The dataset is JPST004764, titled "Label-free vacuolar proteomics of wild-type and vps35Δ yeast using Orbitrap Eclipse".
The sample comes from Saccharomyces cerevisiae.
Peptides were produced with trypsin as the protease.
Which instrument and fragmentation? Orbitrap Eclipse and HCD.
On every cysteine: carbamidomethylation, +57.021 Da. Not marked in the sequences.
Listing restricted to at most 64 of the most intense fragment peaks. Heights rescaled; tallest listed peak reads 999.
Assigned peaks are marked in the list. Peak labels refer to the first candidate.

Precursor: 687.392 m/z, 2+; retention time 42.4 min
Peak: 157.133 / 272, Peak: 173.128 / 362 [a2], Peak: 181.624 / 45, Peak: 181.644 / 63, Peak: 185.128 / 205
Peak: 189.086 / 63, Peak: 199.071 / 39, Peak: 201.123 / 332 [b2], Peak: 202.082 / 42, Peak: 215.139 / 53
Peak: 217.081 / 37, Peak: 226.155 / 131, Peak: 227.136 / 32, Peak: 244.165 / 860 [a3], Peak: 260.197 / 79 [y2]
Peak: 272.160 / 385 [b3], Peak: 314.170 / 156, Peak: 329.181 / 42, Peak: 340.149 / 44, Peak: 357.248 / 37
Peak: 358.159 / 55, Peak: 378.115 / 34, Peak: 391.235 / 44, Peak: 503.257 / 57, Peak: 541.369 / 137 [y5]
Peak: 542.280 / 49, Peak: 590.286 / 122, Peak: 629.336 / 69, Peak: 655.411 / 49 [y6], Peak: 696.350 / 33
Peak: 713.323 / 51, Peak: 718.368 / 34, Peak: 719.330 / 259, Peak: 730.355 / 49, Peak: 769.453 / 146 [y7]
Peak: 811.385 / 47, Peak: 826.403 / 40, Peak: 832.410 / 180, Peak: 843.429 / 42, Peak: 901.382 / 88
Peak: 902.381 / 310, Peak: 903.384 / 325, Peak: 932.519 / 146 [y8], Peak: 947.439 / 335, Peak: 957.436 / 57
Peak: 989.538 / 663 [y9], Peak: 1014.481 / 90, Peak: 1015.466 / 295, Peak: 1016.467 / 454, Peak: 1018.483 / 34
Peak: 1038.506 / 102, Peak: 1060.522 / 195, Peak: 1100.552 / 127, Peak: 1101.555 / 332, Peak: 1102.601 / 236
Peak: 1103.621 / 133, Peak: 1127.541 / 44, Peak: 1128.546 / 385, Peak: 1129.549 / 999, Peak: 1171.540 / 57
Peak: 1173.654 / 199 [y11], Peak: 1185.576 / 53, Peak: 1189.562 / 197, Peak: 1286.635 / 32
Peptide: SIALGYNNPALIK, near certain
PTMs: none
Elemental formula: C63H104N16O18
Share of listed intensity explained: 31%
Bonds covered: 8 of 12
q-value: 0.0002
Precursor neutral mass: 1372.769 Da
Cleavage: one end was not made by the enzyme
Order taken from the database: S1-I2, P9-L11, I12-K13